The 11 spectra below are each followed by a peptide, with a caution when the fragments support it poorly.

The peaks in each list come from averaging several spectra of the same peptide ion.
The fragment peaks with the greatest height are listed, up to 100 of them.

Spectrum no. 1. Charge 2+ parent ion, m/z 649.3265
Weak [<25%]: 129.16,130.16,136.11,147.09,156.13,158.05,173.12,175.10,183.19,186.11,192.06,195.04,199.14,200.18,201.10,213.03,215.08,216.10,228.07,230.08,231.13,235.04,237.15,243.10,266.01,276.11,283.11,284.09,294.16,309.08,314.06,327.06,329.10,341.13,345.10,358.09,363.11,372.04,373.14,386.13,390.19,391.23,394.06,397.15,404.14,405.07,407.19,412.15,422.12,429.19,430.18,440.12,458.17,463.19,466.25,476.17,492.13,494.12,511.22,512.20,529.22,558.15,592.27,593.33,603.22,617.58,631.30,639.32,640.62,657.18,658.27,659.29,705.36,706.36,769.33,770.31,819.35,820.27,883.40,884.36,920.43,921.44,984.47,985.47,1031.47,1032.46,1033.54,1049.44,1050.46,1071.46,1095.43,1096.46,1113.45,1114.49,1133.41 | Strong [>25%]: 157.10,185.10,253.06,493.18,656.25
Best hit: AIETNLYAQM[Oxidation]K, 0.99
Mods: oxidation on M10 | Residues whose order the peaks leave open: A1-I2
Assignments: immonium Y = 136.11; y1+ = 147.09; a2+ = 157.10; b2+ = 185.10; y2-H2O+ = 276.11; y2+ = 294.16; b3+ = 314.06; b4-H2O+ = 397.15; y3-H2O+ = 404.14; y3+ = 422.12; y4-NH3+ = 476.17; y4+ = 493.18; y4+ isotope = 494.12; b5-H2O+ = 511.22; b5-NH3+ = 512.20; b5+ = 529.22; y5-NH3+ = 639.32; y5+ = 656.25; y5+ isotope = 657.18; y6+ = 769.33; y6+ isotope = 770.31; y7+ = 883.40; y7+ isotope = 884.36; y8+ = 984.47; y8+ isotope = 985.47; y9-H2O+ = 1095.43; y9-NH3+ = 1096.46; y9+ = 1113.45; y9+ isotope = 1114.49; b10-H2O+ = 1133.41

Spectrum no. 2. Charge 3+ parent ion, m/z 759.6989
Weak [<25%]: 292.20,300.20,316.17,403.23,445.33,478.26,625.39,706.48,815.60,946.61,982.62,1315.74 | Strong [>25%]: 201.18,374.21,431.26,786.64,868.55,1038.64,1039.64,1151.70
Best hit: EVYGAWEQYLGIEHADTAPK, 0.60
Assignments: a2+ = 201.18; b3-H2O+ = 374.21; b4-H2O+ = 431.26; b6+ = 706.48; y14++ = 786.64; y8+ = 868.55; b8-NH3+ = 946.61; y10+ = 1038.64; y10+ isotope = 1039.64; y11+ = 1151.70

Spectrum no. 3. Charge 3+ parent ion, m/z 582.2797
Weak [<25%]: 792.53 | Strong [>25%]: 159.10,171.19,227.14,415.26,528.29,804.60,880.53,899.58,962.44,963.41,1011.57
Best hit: AADVAELLGM[Oxidation]MVEDHK, 0.35; or AADVAELLGMM[Oxidation]VEDHK, 0.25
Too few site-determining ions to place the modification firmly.
Assignments (first sequence): y4+ = 528.29; y8+ = 962.44; y8+ isotope = 963.41

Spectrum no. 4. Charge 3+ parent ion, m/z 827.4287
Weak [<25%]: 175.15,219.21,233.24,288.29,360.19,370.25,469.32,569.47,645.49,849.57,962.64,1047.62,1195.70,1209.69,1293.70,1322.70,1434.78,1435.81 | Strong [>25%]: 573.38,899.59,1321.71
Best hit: AC[Carbamidomethyl]QLLAQHNDGIIFVGVAGPSGAGK, 0.60
Assignments: b3+ = 360.19; b5-NH3+ = 569.47; y7+ = 573.38; y11+ = 899.59; a12+ = 1293.70; b12+ = 1321.71; b12+ isotope = 1322.70; b13+ = 1434.78; b13+ isotope = 1435.81

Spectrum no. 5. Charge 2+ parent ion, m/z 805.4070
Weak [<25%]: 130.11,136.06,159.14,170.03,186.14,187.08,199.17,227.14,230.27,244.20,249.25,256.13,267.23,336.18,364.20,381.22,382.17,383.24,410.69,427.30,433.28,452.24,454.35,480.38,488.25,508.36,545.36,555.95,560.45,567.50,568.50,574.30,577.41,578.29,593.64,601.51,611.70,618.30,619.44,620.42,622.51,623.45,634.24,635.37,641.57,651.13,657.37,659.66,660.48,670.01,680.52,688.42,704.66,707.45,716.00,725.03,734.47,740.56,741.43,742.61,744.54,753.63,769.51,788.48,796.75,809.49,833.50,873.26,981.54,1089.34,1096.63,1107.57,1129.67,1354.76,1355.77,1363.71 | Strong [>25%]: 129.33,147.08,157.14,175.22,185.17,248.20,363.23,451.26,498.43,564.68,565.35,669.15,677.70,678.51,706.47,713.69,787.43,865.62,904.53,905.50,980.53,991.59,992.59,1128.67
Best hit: ALAPEHSPETTLDTK, 0.99
Mods: none | Residues whose order the peaks leave open: A1-L2, P4-E5, P8-E9, T11-L12
Assignments: y1+ = 147.08; a2+ = 157.14; b2+ = 185.17; y2+ = 248.20; b3+ = 256.13; y3+ = 363.23; a5+ = 454.35; y5+ = 577.41; b6+ = 619.44; y6+ = 678.51; b7-H2O+ = 688.42; b7+ = 706.47; y13++ = 713.69; precursor-H2O++ = 796.75; y8+ = 904.53; y8+ isotope = 905.50; y9+ = 991.59; y9+ isotope = 992.59; y10+ = 1128.67; y10+ isotope = 1129.67; y12+ = 1354.76; y12+ isotope = 1355.77

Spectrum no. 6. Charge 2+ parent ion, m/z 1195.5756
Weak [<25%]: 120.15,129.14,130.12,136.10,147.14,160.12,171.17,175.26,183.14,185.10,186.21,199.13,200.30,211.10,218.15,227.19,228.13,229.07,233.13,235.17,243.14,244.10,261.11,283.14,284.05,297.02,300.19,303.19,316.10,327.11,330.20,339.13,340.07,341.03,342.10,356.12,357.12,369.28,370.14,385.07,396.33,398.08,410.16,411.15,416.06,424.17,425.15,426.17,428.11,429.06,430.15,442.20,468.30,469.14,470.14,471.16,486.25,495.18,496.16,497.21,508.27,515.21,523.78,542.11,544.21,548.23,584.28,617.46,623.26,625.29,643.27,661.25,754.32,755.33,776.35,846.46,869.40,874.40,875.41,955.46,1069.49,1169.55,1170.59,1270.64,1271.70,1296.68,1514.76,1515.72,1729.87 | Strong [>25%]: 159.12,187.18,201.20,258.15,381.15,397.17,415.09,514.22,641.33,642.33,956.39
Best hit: EVWVFDVDETTLSN[Deamidated]LPYYAK, 0.99
Mods: deamidation on N14 | Residues whose order the peaks leave open: E1-V2, D8-E9
Assignments: immonium F = 120.15; y1-H2O+ = 129.14; immonium Y = 136.10; y1+ = 147.14; immonium W = 159.12; b2-H2O+ = 211.10; y2+ = 218.15; b2+ = 229.07; y3+ = 381.15; b3-H2O+ = 397.17; b3-H2O+ isotope = 398.08; b3+ = 415.09; b3+ isotope = 416.06; a4+ = 486.25; b4-H2O+ = 496.16; b4-H2O+ isotope = 497.21; b4+ = 514.22; y4+ = 544.21; y5-H2O+ = 623.26; y5+ = 641.33; y5+ isotope = 642.33; b5+ = 661.25; y6+ = 754.32; b6+ = 776.35; y7+ = 869.40; b7+ = 875.41; y8+ = 956.39; y9+ = 1069.49; y10+ = 1170.59; y11+ = 1271.70; y13+ = 1515.72; y15+ = 1729.87

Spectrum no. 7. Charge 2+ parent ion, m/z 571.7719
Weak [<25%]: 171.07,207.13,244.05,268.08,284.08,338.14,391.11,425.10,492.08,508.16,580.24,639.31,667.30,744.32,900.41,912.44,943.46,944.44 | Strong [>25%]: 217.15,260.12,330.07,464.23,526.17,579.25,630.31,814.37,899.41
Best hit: DDVAYDGFLK, 0.99
Mods: none | Residues whose order the peaks leave open: A4-Y5, G7-F8, L9-K10
Assignments: y2+ = 260.12; b3+ = 330.07; y4+ = 464.23; y5+ = 579.25; y5+ isotope = 580.24; y8+ = 912.44

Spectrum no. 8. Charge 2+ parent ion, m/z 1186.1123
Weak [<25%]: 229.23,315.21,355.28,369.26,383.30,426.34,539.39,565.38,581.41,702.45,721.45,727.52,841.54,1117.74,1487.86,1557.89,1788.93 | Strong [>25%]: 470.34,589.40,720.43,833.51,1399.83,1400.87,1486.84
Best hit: EILGGISGSASPGEVLALMGPSGSGK, 0.90
Mods: none | Residues whose order the peaks leave open: E1-G5, S7-G8, P12-A17, G20-K26
Assignments: b5+ = 470.34; b6-H2O+ = 565.38; y7+ = 589.40; y8-H2O+ = 702.45; y8+ = 720.43; y8+ isotope = 721.45; b8+ = 727.52; y9+ = 833.51; y15+ = 1399.83; y15+ isotope = 1400.87; y16+ = 1486.84; y16+ isotope = 1487.86; y17+ = 1557.89; y20+ = 1788.93

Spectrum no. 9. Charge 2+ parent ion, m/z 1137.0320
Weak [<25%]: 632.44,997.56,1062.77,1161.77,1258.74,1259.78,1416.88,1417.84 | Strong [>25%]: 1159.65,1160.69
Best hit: DSEYAGSFSAVPSSN[Deamidated]AAGGTLVGK, 0.60
Assignments: b10-H2O+ = 997.56; y12+ = 1062.77; y13+ = 1159.65; y13+ isotope = 1160.69; y14+ = 1258.74; y14+ isotope = 1259.78; y16+ = 1416.88; y16+ isotope = 1417.84

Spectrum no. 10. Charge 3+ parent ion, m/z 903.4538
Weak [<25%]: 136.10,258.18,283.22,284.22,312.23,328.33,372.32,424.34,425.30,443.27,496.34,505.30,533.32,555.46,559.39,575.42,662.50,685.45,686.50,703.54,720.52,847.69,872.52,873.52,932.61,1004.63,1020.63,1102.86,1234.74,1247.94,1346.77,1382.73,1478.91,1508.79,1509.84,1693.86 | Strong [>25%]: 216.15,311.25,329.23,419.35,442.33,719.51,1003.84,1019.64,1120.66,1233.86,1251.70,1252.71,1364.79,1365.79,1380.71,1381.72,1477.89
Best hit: ELFDVVIAQANKPTFYNSDHPFR, 0.90
Mods: none | Residues whose order the peaks leave open: E1-L2, F3-D4, I7-Q9, A10-N11, P13-Y16, N17-S18, D19-H20, P21-R23
Assignments: immonium Y = 136.10; b3-H2O+ = 372.32; y3+ = 419.35; b4+ = 505.30; b6-H2O+ = 685.45; b6+ = 703.54; y14++ = 847.69; y7+ = 872.52; y7+ isotope = 873.52; y17++ = 1003.84; b18++ = 1019.64; y19++ = 1102.86; y21++ = 1233.86; y11+ = 1380.71; y11+ isotope = 1381.72; y12+ = 1508.79; y14+ = 1693.86

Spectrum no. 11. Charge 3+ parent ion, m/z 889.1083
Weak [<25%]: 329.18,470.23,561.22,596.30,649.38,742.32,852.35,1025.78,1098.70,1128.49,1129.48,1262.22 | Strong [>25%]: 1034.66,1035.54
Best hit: AAVVEKPAGEEAAGEKFEYQAEVSR, 0.90
Mods: none | Residues whose order the peaks leave open: V3-E5, P7-K16, F17-E18, Y19-Q20, A21-R25
Assignments: b5+ = 470.23; y5+ = 561.22; y7+ = 852.35; y19-H2O++ or y19-NH3++ = 1025.78; y19++ = 1034.66; y20++ = 1098.70; y9+ = 1128.49; y9+ isotope = 1129.48; y23++ = 1262.22

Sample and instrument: This sample is of Zea mays origin. Fragmentation mode: HCD. Fragment tolerance: 0.5 m/z.